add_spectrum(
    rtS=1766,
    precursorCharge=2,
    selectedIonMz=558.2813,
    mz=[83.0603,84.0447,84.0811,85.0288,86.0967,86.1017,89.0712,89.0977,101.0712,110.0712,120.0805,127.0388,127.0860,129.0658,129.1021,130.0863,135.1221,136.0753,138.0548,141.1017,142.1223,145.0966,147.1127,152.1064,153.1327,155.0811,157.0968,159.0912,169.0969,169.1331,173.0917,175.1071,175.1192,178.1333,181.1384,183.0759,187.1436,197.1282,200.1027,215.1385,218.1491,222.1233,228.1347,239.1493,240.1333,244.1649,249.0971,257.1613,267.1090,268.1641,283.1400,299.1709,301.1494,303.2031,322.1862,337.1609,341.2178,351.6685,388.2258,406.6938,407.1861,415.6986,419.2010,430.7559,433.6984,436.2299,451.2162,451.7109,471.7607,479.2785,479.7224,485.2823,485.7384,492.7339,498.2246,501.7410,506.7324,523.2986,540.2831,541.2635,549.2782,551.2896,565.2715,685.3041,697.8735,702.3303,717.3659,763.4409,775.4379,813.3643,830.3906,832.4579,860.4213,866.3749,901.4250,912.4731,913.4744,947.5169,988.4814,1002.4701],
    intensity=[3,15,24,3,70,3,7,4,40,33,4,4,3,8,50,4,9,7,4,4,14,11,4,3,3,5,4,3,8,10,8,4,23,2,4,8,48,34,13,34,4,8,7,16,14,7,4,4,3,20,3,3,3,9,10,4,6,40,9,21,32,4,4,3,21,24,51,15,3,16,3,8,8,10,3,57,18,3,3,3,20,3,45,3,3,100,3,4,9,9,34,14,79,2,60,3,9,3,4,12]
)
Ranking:
1. LTAQHENFR	0.99
Mods: none; Calculated mass: 1114.5520 Da; Error: -3.5 ppm; Explained intensity: 63%
Annotated peaks:
84.0447	immonium E-H2O
86.0967	immonium L/I
101.0712	immonium Q
110.0712	immonium H
120.0805	immonium F
145.0966	TA-CO internal
155.0811	TA-H2O internal
173.0917	TA internal
175.1192	y(1)
187.1436	a(2)
197.1282	b(2)-H2O
200.1027	AQ internal
215.1385	b(2)
249.0971	HE-H2O internal
267.1090	HE internal
268.1641	b(3)-H2O
283.1400	y(4)++
301.1494	TAQ internal
322.1862	y(2)
337.1609	AQH internal
351.6685	y(5)++
406.6938	y(6)-H2O++
407.1861	y(6)-NH3++
415.6986	y(6)++
419.2010	y(3)-NH3
436.2299	y(3)
451.2162	y(7)++
492.7339	y(8)-H2O++
501.7410	y(8)++
523.2986	a(5)
549.2782	precursor-H2O++
551.2896	b(5)
565.2715	y(4)
685.3041	y(5)-NH3
702.3303	y(5)
813.3643	y(6)-NH3
830.3906	y(6)
901.4250	y(7)
1002.4701	y(8)

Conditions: Sampled organism(s): Homo sapiens. Conditions of this sample: strain: HCA2-hTert; material: primary fibroblasts; genotype: ATG7 knockout; treatment: heavy SILAC labeling (13C6 Arg, 13C6 Lys); time: 2 days of labeling; medium: SILAC MEM with 15% dialyzed FBS; setting: confluent quiescent culture. Fragmentation used: HCD.